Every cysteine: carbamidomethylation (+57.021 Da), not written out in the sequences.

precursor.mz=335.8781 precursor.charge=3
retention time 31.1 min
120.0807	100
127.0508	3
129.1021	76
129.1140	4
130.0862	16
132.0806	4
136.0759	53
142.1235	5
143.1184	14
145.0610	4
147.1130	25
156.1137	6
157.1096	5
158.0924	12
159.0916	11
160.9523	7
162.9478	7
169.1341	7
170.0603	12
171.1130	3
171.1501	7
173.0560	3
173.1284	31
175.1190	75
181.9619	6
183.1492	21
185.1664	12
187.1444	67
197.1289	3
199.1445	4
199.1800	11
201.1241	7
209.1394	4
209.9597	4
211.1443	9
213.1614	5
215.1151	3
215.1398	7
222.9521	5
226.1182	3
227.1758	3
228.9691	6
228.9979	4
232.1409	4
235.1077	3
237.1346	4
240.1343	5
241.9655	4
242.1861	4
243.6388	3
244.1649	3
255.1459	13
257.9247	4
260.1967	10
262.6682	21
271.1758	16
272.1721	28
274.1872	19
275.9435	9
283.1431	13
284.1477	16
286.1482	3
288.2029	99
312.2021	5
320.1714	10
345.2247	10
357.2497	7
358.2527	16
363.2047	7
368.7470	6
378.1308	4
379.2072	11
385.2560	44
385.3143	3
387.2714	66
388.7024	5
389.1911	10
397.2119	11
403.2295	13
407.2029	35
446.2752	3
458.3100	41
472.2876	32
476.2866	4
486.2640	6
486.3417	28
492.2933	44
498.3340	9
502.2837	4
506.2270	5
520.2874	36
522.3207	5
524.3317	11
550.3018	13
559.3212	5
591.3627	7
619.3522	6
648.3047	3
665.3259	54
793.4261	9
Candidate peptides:
  RYSIVVIR [99%]
Modifications: none; Molecular formula: C46H80N14O11; Share of listed intensity explained: 33%; Bond coverage: 6 of 7; Observed mass: 1004.612 Da
Assignments: a(1) = 129.1140; Imm-Y = 136.0759; y(1)-18 = 157.1096; y(1)-17 = 158.0924; y(1) = 175.1190; y(2)-17 = 271.1758; y(2) = 288.2029; b(2) = 320.1714; a(3) = 379.2072; y(3) = 387.2714; b(3)-18 = 389.1911; b(3) = 407.2029; y(4) = 486.3417; a(4) = 492.2933; b(4) = 520.2874; a(5) = 591.3627; b(5) = 619.3522

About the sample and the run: Recorded for this sample: organism: Metallosphaera javensis; material: whole cells; treatment: none (host monoculture). Digestion of the proteins employed trypsin. Acquisition details: instrument Orbitrap Exploris 480, fragmentation HCD.